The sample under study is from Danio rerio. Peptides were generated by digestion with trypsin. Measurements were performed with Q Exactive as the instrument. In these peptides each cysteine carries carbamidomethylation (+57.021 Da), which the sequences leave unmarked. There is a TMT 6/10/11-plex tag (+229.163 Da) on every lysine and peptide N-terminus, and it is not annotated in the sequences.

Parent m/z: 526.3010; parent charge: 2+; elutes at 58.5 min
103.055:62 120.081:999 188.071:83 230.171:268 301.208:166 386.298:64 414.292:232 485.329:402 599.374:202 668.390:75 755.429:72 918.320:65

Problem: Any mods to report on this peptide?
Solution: Negative.

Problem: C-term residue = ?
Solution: Leucine or isoleucine, i.e. L/I.

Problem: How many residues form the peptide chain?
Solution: The peptide has 8 residues.

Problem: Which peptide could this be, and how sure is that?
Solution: ALANSSFL [98%]

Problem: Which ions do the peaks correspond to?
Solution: 120.08 -> imm F, 230.17 -> intact tag, 301.21 -> b1, 386.30 -> a2, 414.29 -> b2, 485.33 -> b3, 599.37 -> b4, 668.39 -> b5-H2O, 755.43 -> b6-H2O

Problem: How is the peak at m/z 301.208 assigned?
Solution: That peak, m/z 301.208, is b1: the first residue (A), charge 1+.

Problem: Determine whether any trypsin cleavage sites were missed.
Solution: Zero.

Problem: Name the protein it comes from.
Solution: Glutathione S-transferase, alpha tandem duplicate 1 isoform X1 (gsta.1, A0AC58H0S2), residues 148 to 155 (shared; other genes: 2).